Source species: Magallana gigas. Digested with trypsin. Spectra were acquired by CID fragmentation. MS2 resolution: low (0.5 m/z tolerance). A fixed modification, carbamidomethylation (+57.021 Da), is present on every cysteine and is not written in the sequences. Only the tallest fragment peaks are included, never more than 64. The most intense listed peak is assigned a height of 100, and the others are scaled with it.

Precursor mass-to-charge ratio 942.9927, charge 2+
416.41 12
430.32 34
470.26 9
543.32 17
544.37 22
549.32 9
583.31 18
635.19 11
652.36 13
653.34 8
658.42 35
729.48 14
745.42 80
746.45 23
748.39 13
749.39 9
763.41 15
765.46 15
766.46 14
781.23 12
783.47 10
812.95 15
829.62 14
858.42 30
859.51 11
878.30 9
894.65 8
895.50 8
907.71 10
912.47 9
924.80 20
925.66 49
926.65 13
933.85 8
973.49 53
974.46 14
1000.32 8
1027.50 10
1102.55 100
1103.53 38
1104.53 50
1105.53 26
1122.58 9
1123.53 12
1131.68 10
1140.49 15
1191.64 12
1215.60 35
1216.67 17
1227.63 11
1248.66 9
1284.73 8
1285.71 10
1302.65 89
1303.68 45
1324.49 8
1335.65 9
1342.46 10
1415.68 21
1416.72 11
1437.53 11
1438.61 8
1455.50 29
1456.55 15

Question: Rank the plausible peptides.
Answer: LNNQLSIEDLSNQIQR, probability 99%

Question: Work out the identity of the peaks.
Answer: 470.26 (b4); 544.37 (y4); 583.31 (b5); 652.36 (b6-H2O); 658.42 (y5); 745.42 (y6); 746.45 (y6 isotope); 765.46 (b7-H2O); 783.47 (b7); 829.62 (y14^2); 858.42 (y7); 859.51 (y7 isotope); 912.47 (b8); 933.85 (prec-H2O^2); 973.49 (y8); 974.46 (y8 isotope); 1027.50 (b9); 1102.55 (y9); 1103.53 (y9 isotope); 1122.58 (b10-H2O); 1123.53 (b10-NH3); 1140.49 (b10); 1215.60 (y10); 1216.67 (y10 isotope); 1227.63 (b11); 1284.73 (y11-H2O); 1302.65 (y11); 1303.68 (y11 isotope); 1324.49 (b12-NH3); 1415.68 (y12); 1416.72 (y12 isotope)

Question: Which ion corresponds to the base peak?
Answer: m/z 1102.55 is y9: the last 9 residues (EDLSNQIQR), charge 1+.

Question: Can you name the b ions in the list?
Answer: b4, b5, b7, b8, b9, b10 and b11.

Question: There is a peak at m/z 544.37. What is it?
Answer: m/z 544.37 corresponds to y4, i.e. the last 4 residues (QIQR), charge 1+.

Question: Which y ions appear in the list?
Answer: y4, y5, y6, y7, y8, y9, y10, y11, y12 and y14.